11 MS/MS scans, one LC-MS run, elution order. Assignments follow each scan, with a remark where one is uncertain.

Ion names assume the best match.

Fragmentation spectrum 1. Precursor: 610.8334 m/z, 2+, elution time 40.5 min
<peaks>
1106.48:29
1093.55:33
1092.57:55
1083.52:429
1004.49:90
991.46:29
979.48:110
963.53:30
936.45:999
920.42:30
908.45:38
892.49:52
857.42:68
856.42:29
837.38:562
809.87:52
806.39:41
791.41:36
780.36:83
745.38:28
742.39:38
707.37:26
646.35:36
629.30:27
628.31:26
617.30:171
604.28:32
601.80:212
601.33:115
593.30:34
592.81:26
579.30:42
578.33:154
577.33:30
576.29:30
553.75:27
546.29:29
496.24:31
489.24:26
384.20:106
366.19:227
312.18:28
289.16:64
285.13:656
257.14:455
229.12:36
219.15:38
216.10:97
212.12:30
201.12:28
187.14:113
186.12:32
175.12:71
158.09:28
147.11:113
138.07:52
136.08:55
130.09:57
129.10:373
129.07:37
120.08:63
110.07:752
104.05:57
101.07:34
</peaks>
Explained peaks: 101.07 imm Q | 129.10 y1-H2O | 130.09 y1-NH3 | 136.08 imm Y | 147.11 y1 | 546.29 y5 | 745.38 y7 | 908.45 y8 | 979.48 y9 | 1092.57 y10
Assignment: KLAYQAGNIDK
How sure: 40%
Other contenders: KLAYQAGNLDK, probability 40%
The I/L forms fit the peaks equally well.

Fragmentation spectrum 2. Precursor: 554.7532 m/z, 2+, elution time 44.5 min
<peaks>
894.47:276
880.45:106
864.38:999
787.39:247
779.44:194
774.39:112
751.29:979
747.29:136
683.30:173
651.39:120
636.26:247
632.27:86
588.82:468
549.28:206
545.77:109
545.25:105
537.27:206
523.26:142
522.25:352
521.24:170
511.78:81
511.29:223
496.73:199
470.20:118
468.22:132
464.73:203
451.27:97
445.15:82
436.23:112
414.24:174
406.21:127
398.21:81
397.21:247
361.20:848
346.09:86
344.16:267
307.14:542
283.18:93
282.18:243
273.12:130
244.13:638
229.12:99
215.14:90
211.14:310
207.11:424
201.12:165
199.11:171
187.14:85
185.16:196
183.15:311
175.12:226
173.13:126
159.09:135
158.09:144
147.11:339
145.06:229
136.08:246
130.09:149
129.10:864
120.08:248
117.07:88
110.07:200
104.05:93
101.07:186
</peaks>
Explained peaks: 117.07 a2 | 129.10 y1-H2O | 130.09 y1-NH3 | 145.06 b2 | 147.11 y1 | 244.13 b3 | 307.14 y2 | 346.09 int(DDD) | 406.21 y3 | 445.15 int(DDDV) | 521.24 y4 | 545.25 parent-H2O++ | 636.26 y5 | 751.29 y6 | 864.38 y7
Assignment: SGVIDDDVC(+57.02)K at M+1
How sure: 99%
Taxon: Bacteroides intestinalis | Order not fixed by the main ion series: S1-G2

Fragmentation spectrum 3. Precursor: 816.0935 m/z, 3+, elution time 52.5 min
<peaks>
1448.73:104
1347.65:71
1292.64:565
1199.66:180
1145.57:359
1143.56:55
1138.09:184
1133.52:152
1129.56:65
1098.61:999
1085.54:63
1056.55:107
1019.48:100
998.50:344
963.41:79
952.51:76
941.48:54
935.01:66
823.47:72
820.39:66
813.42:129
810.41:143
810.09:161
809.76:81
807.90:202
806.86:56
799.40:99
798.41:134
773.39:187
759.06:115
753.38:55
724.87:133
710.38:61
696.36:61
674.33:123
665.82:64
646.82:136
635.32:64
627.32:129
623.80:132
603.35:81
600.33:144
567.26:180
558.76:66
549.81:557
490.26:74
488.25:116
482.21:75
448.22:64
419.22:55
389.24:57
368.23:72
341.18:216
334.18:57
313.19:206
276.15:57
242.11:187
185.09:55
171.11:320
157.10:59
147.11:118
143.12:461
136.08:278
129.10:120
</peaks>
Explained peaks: 129.10 y1-H2O | 136.08 imm Y | 143.12 a2 | 147.11 y1 | 171.11 b2 | 276.15 y2 | 334.18 b3 | 389.24 y3 | 549.81 y9++ | 558.76 b10-NH3++ | 567.26 b10++ | 600.33 y10++ | 623.80 b11++ | 665.82 b12-NH3++ | 674.33 b12++ | 710.38 int(PEQNKL) | 759.06 y19+++ | 809.76 parent-H2O+++ | 810.09 parent-NH3+++ | 820.39 b7 | 935.01 y16++ | 1019.48 b9 | 1056.55 y18++ | 1098.61 y9 | 1129.56 y19-NH3++ | 1133.52 b10 | 1138.09 y19++ | 1199.66 y10 | 1347.65 b12
Assignment: AVYDQKDQANLTPEQNKLLEK at M+1
How sure: 99%
Order not fixed by the main ion series: A1-V2, D4-Q5, K6-D7, Q8-A9, P13-L18

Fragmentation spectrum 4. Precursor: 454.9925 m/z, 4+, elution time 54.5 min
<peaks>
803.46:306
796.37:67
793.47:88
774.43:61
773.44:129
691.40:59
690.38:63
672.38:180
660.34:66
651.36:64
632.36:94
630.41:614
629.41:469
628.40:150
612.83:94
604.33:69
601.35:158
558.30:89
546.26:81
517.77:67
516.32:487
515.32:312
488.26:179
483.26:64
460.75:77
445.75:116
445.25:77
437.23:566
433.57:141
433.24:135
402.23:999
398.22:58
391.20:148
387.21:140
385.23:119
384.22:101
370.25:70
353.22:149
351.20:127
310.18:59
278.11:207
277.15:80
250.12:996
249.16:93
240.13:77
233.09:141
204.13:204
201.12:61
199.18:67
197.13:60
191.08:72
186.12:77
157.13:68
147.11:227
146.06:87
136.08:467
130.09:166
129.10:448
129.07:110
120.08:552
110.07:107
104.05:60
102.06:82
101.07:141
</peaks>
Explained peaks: 101.07 a1 | 110.07 imm H | 120.08 b2-H2O++ | 129.10 y1-H2O | 130.09 y1-NH3 | 147.11 y1 | 186.12 y2-H2O | 201.12 y5+++ | 204.13 y2 | 240.13 b2-NH3 | 351.20 y3 | 353.22 b3-NH3 | 370.25 b3 | 387.21 y7++ | 433.24 int(FTAI) | 460.75 y8++ | 488.26 y4 | 517.77 y10++ | 601.35 y5 | 672.38 y6 | 773.44 y7
Assignment: QKLPSNNGGFTAIHFGK at M+1
How sure: 85%
Other contenders: QKLPSNN(+0.98)GGFTAIHFGK, probability 10%
The extra dalton could be deamidation or an isotope peak.
Order not fixed by the main ion series: Q1-L3, P4-N7

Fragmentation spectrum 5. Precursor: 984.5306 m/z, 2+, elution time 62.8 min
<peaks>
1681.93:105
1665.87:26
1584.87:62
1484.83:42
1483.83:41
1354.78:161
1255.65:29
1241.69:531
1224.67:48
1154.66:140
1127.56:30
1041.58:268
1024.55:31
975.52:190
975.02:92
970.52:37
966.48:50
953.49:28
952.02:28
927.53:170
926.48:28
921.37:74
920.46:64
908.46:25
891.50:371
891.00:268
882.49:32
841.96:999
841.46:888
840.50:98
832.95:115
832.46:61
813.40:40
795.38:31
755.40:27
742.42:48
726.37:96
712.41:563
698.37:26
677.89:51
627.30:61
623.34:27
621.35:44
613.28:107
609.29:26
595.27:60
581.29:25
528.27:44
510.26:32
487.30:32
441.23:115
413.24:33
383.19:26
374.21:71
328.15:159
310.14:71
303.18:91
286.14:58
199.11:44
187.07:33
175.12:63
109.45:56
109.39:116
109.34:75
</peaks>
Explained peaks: 175.12 y1 | 187.07 b2 | 199.11 int(PT) | 286.14 b3 | 303.18 y3 | 310.14 int(PTE-H2O) | 328.15 int(PTE) | 374.21 y4 | 383.19 b4 | 441.23 int(PTEI) | 487.30 y5 | 528.27 int(PTEIS) | 595.27 b6-H2O | 613.28 b6 | 621.35 y12++ | 677.89 y13++ | 698.37 a7 | 712.41 y7 | 726.37 b7 | 742.42 y14++ | 795.38 b8-H2O | 813.40 b8 | 832.46 y16-H2O++ | 832.95 y16-H2O++ iso1 | 840.50 y8 | 841.46 y16++ | 841.96 y16++ iso1 | 882.49 y17-NH3++ | 891.00 y17++ | 891.50 y17++ iso1 | 908.46 b9-H2O | 926.48 b9 | 927.53 y9 | 975.02 parent-H2O++ | 975.52 parent-NH3++ | 1024.55 y10-NH3 | 1041.58 y10 | 1127.56 b11 | 1154.66 y11 | 1224.67 y12-NH3 | 1241.69 y12 | 1255.65 b12 | 1354.78 y13 | 1483.83 y14 | 1484.83 y14 iso1 | 1584.87 y15 | 1681.93 y16
Assignment: ADVPTEISLNSKPQLAGAR at M+1
How sure: 99%
Order not fixed by the main ion series: A1-D2, P13-Q14, G17-A18

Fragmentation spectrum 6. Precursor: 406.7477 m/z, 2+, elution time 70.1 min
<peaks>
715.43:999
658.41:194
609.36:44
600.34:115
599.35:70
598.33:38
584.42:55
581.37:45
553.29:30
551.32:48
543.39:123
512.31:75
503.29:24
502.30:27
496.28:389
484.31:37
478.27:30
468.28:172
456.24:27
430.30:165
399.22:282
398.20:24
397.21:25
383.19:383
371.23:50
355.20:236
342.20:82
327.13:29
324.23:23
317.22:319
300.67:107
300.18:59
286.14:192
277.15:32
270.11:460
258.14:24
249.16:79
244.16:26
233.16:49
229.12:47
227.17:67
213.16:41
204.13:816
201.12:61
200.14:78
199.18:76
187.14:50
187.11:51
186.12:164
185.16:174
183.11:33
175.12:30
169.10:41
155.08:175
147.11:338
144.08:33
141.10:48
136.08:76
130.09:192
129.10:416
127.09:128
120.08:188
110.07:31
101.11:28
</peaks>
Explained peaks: 101.11 imm K | 127.09 a2 | 129.10 y1-H2O | 130.09 y1-NH3 | 147.11 y1 | 155.08 b2 | 186.12 y2-H2O | 187.11 y2-NH3 | 199.18 int(IL-CO) | 201.12 int(DI-CO) | 204.13 y2 | 227.17 int(IL) | 229.12 int(DI) | 270.11 b3 | 286.14 int(GDI) | 317.22 y3 | 342.20 int(DIL) | 355.20 a4 | 383.19 b4 | 399.22 int(GDIL) | 430.30 y4 | 468.28 a5 | 478.27 b5-H2O | 496.28 b5 | 543.39 y5 | 581.37 a6 | 609.36 b6 | 658.41 y6 | 715.43 y7
Assignment: PGDILIGK
How sure: 99%
Error: +0.6 ppm | Order not fixed by the main ion series: none

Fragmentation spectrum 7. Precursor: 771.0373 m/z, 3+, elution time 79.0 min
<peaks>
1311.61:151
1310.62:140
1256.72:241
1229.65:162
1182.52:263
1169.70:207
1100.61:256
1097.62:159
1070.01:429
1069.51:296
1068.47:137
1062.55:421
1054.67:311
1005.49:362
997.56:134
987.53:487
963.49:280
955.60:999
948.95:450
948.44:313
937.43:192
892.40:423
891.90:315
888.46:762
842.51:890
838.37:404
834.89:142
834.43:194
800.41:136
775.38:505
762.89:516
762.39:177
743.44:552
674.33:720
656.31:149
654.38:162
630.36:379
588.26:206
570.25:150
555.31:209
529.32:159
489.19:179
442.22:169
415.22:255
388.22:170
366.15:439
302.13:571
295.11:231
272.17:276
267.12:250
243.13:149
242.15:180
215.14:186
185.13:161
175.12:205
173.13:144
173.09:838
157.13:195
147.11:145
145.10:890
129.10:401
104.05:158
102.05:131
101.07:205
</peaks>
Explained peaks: 101.07 imm Q | 102.05 imm E | 104.05 imm M | 145.10 a2 | 173.09 b2 | 175.12 y1 | 302.13 b3 | 415.22 b4 | 838.37 y6 | 891.90 y14++ | 892.40 y14++ iso1 | 937.43 y7 | 948.44 y15++ | 948.95 y15++ iso1 | 1068.47 y8 | 1069.51 y17++ | 1070.01 y17++ iso1 | 1182.52 y9 | 1310.62 y10
Assignment: TAELIDEEVKNMVNEQYER at M+1
How sure: 98%
Order not fixed by the main ion series: T1-A2, D6-V9, N14-E18

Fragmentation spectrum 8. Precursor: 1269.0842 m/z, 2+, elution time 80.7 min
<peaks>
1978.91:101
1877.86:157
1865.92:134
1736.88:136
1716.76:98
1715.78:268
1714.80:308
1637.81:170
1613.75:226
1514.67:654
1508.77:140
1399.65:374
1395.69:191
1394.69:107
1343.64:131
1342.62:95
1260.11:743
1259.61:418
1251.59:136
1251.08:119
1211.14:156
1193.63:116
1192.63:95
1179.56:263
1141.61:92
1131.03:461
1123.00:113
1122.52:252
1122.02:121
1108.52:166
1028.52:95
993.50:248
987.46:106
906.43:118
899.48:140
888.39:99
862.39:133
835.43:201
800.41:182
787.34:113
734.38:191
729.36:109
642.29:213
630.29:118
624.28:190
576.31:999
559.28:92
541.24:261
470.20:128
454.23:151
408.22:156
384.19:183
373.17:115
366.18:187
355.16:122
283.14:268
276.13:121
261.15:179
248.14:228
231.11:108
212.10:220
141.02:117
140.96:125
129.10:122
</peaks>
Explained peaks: 129.10 y1-H2O | 212.10 int(PN) | 248.14 a2 | 261.15 y2 | 276.13 b2 | 283.14 int(PNA) | 373.17 int(TVN(+0.98)G) | 384.19 int(PNAT) | 408.22 y3 | 470.20 b4-NH3 | 541.24 b5-NH3 | 559.28 y5-NH3 | 576.31 y5 | 642.29 b6-NH3 | 734.38 y7 | 835.43 y8 | 993.50 y10 | 1108.52 y11 | 1122.02 y22-H2O++ | 1122.52 y22-NH3++ | 1131.03 y22++ | 1179.56 y12 | 1342.62 y13 | 1399.65 y14 | 1514.67 y15 | 1613.75 y16 | 1714.80 y17 | 1877.86 y18 | 1978.91 y19
Assignment: QFPNATYTVN(+0.98)GYADSATGTPAFNK at M+1
How sure: 90%
Order not fixed by the main ion series: Q1-F2, P3-A5, S15-A16, G18-T19, P20-A21, N23-K24

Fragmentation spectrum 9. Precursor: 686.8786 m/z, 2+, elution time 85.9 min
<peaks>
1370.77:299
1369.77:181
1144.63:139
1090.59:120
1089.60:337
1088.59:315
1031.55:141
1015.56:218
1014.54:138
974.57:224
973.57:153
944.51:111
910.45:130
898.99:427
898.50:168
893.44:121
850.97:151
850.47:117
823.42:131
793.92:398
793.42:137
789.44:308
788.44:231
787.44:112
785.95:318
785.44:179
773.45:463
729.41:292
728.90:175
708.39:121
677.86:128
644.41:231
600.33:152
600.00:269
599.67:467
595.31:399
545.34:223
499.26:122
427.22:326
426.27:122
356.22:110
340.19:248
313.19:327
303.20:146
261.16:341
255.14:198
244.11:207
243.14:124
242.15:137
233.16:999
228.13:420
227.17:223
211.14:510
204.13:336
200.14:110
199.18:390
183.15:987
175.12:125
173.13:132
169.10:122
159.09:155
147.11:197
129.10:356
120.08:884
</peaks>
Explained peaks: 129.10 y1-H2O | 147.11 y1 | 159.09 imm W | 204.13 y2 | 244.11 b2 | 499.26 y10-NH3++ | 1014.54 y10
Assignment: WGIAQEVLQAAGK at M+2
How sure: 25%

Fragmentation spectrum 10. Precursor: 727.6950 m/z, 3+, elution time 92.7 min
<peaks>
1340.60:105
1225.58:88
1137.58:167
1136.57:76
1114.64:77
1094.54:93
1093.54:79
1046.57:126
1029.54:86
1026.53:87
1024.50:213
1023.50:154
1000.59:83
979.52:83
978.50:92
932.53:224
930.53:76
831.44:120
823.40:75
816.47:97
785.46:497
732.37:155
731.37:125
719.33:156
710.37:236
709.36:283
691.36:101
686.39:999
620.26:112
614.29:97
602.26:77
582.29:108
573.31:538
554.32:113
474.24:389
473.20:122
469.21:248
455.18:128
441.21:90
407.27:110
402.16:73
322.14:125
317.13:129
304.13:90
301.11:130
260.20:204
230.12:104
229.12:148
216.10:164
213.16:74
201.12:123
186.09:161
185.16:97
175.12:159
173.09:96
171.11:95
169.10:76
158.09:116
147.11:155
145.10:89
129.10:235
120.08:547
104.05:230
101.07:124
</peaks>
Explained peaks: 101.07 imm Q | 120.08 imm F | 145.10 int(TA-CO) | 158.09 y1-NH3 | 173.09 int(TA) | 175.12 y1 | 185.16 int(VL-CO) | 186.09 int(GQ) | 213.16 int(VL) | 216.10 int(NT) | 230.12 int(QT) | 301.11 b3 | 402.16 b4 | 455.18 b5-H2O | 473.20 b5 | 474.24 y4 | 573.31 y5 | 602.26 b6-H2O | 686.39 y6 | 719.33 b7 | 785.46 y7 | 932.53 y8 | 1029.54 y9-NH3 | 1046.57 y9
Assignment: N(+0.98)GQTAFVNSNTNFVLVNQGR
How sure: 98%
Error: +1.0 ppm | Order not fixed by the main ion series: N1-Q3, F6-V7, N8-T11, N17-G19

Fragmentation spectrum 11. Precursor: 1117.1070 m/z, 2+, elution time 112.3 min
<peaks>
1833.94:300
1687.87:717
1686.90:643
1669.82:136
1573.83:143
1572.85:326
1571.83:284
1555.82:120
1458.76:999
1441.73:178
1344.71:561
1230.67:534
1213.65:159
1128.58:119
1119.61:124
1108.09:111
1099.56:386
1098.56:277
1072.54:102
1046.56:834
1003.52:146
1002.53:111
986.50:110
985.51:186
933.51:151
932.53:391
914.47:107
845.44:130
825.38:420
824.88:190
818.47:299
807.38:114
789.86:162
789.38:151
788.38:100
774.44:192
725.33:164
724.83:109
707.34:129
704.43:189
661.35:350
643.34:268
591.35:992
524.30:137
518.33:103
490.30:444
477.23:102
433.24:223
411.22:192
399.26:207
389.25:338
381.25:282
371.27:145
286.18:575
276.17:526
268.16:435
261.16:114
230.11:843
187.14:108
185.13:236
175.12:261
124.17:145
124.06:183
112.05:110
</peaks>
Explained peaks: 175.12 y1 | 185.13 b2 | 261.16 int(LF) | 268.16 b3-H2O | 276.17 y2 | 286.18 b3 | 371.27 a4 | 381.25 b4-H2O | 389.25 y3 | 399.26 b4 | 433.24 int(ATLF) | 477.23 int(TLFD) | 490.30 y4 | 591.35 y5 | 643.34 b6-H2O | 661.35 b6 | 704.43 y6 | 774.44 b7 | 818.47 y7 | 932.53 y8 | 985.51 b9-NH3 | 1002.53 b9 | 1046.56 y9 | 1108.09 parent-NH3++ | 1213.65 y11-NH3 | 1230.67 y11 | 1344.71 y12 | 1441.73 y13-NH3 | 1458.76 y13 | 1571.83 y14 | 1669.82 y15-NH3 | 1686.90 y15 | 1833.94 y16
Assignment: IATLFDLNNLANNNITTLTR at M+1
How sure: 99%
Order not fixed by the main ion series: I1-A2, L10-A11

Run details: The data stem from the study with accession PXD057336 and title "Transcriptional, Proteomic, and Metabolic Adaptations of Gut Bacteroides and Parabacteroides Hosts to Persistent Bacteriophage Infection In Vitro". Cleavage enzyme: trypsin. Data were collected with HCD fragmentation on Orbitrap Exploris 480.